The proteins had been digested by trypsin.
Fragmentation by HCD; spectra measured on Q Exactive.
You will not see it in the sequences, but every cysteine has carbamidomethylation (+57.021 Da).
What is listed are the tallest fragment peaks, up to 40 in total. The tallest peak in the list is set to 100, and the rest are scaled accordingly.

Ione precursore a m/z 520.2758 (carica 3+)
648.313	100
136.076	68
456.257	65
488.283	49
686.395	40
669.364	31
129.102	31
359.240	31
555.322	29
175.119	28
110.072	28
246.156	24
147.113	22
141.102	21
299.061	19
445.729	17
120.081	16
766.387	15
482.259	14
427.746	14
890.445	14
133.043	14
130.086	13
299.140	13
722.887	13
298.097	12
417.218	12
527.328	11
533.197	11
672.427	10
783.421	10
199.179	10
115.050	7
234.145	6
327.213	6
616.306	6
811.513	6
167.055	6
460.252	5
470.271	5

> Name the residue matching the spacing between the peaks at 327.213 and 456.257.
The spacing comes out at 129.044. That corresponds to glutamate (E), residue mass 129.043.

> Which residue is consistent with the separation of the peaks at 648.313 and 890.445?
Here the gap is 242.132, a match for lysine (K) with a diglycine remnant of ubiquitin with its residue mass of 242.138.

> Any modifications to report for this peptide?
Yes, as follows: a diglycine remnant of ubiquitin on K7.

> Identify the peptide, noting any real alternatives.
RGLEVNK(gg)CEIAR - high, 99%

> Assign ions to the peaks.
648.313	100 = y5
136.076	68 = n/a
456.257	65 = b4
488.283	49 = y4
686.395	40 = n/a
669.364	31 = b6
129.102	31 = n/a
359.240	31 = y3
555.322	29 = b5
175.119	28 = y1
110.072	28 = n/a
246.156	24 = y2
147.113	22 = n/a
141.102	21 = n/a
299.061	19 = n/a
445.729	17 = y6(2+)
120.081	16 = n/a
766.387	15 = n/a
482.259	14 = n/a
427.746	14 = n/a
890.445	14 = y6
133.043	14 = imm(C(cam))
130.086	13 = n/a
299.140	13 = n/a
722.887	13 = n/a
298.097	12 = n/a
417.218	12 = n/a
527.328	11 = a5
533.197	11 = n/a
672.427	10 = n/a
783.421	10 = n/a
199.179	10 = n/a
115.050	7 = n/a
234.145	6 = n/a
327.213	6 = b3
616.306	6 = n/a
811.513	6 = n/a
167.055	6 = n/a
460.252	5 = n/a
470.271	5 = y4-H2O

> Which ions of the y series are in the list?
y1, y2, y3, y4, y5 and y6.

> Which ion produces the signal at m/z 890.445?
At m/z 890.445 the ion is y6, which denotes the last 6 residues (KCEIAR), charge 1+.

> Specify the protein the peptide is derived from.
Coronin-1A (Coro1a, O89053), residues 325 to 336.

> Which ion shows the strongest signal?
Assignment for m/z 648.313: y5, i.e. the last 5 residues (CEIAR), charge 1+.